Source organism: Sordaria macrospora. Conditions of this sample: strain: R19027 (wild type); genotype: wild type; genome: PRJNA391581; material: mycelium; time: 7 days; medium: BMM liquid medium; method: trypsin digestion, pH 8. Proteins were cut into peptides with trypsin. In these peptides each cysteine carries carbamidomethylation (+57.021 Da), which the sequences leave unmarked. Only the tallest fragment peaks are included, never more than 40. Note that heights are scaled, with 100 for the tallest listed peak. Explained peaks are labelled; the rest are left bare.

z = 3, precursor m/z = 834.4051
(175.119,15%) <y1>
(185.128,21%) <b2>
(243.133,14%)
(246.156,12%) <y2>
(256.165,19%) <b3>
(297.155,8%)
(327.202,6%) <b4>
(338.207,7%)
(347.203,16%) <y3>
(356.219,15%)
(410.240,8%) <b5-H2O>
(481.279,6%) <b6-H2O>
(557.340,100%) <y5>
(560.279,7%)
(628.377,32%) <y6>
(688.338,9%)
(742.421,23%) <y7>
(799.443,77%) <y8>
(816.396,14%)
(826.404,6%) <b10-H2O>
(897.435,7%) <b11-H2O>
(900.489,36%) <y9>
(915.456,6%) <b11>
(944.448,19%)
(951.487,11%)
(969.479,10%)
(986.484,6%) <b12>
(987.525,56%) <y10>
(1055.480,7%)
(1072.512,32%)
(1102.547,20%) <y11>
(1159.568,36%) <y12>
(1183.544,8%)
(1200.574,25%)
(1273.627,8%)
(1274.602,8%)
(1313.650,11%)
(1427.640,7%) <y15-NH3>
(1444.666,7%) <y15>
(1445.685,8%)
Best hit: IAAATANGSSAAAGNNGDSTGNAPLTAR
Match confidence: 99%
Other candidates: -
Elemental formula: C99H165N35O41 | Theoretical neutral mass: 2500.1902 Da | Intensity explained: 70% | Bonds covered: 17 of 27 | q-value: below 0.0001 | Neutral mass: 2500.193 Da | Order not fixed by the main ion series: I1-A2, T5-A11, G14-N16, P24-L25